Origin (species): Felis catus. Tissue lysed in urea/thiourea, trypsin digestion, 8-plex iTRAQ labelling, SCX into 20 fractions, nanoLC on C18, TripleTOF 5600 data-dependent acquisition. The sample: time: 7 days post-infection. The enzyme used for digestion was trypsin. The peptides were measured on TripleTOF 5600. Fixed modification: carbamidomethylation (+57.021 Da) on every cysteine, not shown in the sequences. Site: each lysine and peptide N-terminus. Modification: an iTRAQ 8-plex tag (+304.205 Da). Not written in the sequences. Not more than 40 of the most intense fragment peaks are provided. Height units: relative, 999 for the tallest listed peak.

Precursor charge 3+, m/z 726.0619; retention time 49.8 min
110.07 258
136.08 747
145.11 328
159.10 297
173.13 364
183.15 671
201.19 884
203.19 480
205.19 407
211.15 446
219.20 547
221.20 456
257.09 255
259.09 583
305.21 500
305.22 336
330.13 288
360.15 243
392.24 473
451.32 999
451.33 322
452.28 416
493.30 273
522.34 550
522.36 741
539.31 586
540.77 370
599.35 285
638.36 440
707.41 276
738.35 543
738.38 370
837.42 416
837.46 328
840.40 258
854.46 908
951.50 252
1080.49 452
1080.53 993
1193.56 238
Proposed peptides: unknown